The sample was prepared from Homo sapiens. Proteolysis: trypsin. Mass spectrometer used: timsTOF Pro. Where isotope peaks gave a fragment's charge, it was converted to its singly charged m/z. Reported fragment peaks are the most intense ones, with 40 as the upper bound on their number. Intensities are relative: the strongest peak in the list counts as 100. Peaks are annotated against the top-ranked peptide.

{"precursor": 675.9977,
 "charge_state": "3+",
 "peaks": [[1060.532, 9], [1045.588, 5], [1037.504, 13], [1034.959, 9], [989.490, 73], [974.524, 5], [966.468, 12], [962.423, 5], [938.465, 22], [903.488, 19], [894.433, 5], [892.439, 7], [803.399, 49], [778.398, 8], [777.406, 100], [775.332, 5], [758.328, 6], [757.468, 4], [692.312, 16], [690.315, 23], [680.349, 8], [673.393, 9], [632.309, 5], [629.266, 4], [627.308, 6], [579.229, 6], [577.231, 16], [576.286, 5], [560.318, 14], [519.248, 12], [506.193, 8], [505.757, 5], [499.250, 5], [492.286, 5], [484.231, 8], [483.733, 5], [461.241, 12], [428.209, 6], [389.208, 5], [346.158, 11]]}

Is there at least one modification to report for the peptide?
Yes. To report: carbamidomethylation on C3.

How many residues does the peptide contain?
18 amino acid residues.

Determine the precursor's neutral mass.
Subtract 1.00728 from the m/z and multiply the result by 3: 2024.971 Da.

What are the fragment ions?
[(389.208, "y7^2"), (483.733, "b8^2"), (492.286, "y4"), (506.193, "b4"), (519.248, "b9^2"), (577.231, "b5"), (680.349, "y6"), (690.315, "b6"), (777.406, "y7"), (803.399, "b7"), (892.439, "y8"), (938.465, "a8"), (966.468, "b8"), (989.490, "y9"), (1037.504, "b9"), (1060.532, "y10")]

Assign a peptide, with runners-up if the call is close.
1) HAC(cam)HALLYAPDPGMLFGR [99%]